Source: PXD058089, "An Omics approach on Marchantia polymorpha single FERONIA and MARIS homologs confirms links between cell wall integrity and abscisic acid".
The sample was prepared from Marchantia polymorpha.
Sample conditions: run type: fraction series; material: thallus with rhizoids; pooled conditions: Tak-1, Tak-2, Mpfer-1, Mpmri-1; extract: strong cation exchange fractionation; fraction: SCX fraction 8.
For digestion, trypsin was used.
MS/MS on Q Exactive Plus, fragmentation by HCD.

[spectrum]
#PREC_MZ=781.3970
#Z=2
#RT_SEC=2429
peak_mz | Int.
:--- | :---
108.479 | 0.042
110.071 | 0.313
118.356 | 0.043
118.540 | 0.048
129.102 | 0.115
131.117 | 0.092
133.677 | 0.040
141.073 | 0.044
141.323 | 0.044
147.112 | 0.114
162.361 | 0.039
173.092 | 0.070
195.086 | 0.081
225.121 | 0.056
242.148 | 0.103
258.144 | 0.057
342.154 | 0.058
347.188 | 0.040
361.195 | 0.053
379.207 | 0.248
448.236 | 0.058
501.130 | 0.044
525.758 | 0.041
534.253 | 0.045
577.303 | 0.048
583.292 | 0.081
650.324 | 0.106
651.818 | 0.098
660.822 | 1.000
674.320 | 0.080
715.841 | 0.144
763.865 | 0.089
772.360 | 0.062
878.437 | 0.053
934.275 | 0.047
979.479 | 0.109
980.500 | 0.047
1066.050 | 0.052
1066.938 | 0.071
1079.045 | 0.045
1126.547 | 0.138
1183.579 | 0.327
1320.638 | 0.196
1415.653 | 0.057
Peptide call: IQHGFTEVTTTAEK
Confidence in the match: 0.99
Chemical formula: C68H108N18O24; Calculated monoisotopic mass: 1560.7784 Da; Cleavages seen: 9 of 13; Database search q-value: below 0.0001
Ions assigned: y1 147.112, y3 347.188, y4 448.236, y6 650.324, y8 878.437, y9 979.479, y10 1126.547, y11 1183.579, y12 1320.638, y12(2+) 660.822, b2 242.148, b3 379.207, b5 583.292, b13 1415.653, y1-18 129.102, y2-18 258.144, y12-18(2+) 651.818, y13-18(2+) 715.841, b2-17 225.121, b3-18 361.195, int TA 173.092, int HG 195.086, int HGF 342.154, H immonium 110.071